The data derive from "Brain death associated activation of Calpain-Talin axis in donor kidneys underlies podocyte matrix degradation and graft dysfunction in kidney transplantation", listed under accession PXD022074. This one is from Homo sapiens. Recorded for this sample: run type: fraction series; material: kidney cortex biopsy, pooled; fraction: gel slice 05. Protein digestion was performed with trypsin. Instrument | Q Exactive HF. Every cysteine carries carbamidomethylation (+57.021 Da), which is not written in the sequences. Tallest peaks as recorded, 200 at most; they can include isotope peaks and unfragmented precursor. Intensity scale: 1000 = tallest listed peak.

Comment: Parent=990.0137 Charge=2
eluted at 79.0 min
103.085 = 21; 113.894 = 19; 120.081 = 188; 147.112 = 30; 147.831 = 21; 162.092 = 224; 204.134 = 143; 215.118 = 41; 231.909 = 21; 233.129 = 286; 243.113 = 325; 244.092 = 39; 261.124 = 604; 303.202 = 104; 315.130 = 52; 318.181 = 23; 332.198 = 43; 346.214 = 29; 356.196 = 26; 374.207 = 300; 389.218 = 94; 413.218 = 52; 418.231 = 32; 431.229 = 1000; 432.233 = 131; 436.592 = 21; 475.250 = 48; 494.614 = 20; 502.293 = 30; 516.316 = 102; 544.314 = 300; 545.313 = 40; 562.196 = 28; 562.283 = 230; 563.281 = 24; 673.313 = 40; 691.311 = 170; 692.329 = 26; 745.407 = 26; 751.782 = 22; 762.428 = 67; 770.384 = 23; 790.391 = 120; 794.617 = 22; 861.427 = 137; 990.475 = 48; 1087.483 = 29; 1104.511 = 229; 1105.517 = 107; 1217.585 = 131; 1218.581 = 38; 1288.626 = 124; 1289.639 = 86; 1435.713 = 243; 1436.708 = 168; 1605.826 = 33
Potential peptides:
1. [+42.0106]-FALGIFAINEAVESGDVGK (confidence 0.85)
Formula: C90H139N21O29 | Calculated monoisotopic mass: 1978.0048 Da | Matched intensity: 91% | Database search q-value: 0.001 | Protein match: Ras GTPase-activating-like protein IQGAP1 (IQGAP1, P46940) | Position in protein: 623-641 | Organism: Homo sapiens | Measured neutral mass: 1978.013 Da | Residues whose order the peaks leave open: F1-A2, N9-E10, V12-E13
Fragment annotation:
ion	m/z
y1	147.112
y2	204.134
y3	303.202
y4	418.231
y5	475.250
y6	562.283
y8	790.391
y9	861.427
y11	1104.511
y12	1217.585
y13	1288.626
y14	1435.713
y16	1605.826
b2	261.124
b3	374.207
b4	431.229
b5	544.314
b7	762.428
y7-H2O	673.313
y11-NH3	1087.483
b2-H2O	243.113
b3-H2O	356.196
b4-H2O	413.218
a1	162.092
a2	233.129
a3	346.214
a5	516.316
int. NE	244.092
int. NEA	315.130
int. GIF	318.181
int. IFA	332.198
int. GIFA	389.218
imm F	120.081
b4 13C	432.233
b5 13C	545.313
y6 13C	563.281
y11 13C	1105.517
y12 13C	1218.581
y13 13C	1289.639
y14 13C	1436.708